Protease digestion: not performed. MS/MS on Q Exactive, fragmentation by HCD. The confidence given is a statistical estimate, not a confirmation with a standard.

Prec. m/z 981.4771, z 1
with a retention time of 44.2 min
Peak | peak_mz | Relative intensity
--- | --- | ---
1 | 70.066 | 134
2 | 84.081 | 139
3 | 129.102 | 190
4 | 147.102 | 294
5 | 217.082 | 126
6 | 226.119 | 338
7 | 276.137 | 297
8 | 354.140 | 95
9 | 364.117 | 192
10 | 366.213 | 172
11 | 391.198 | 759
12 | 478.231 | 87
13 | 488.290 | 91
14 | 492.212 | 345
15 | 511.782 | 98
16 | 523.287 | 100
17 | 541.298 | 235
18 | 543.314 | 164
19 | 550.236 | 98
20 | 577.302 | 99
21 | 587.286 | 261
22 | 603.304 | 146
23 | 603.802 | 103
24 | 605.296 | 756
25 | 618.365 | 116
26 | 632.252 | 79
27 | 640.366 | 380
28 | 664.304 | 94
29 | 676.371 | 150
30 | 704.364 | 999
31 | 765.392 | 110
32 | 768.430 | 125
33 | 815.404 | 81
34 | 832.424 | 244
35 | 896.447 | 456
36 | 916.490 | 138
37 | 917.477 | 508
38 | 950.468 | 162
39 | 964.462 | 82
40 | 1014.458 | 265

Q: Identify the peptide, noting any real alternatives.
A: {"SEM[Oxidation]KLVQM": "99%"}

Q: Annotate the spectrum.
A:
84.08: imm. K-NH3
217.08: b2
364.12: b3
488.29: int M[Oxidation]KLV
492.21: b4
541.30: b5-CH4SO
577.30: a5
587.29: b5-H2O
605.30: b5
618.37: y5
640.37: b6-CH4SO
676.37: a6
704.36: b6
765.39: y6
768.43: b7-CH4SO
815.40: b7-NH3
832.42: b7
917.48: parent-CH4SO

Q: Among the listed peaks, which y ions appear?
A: y5 and y6.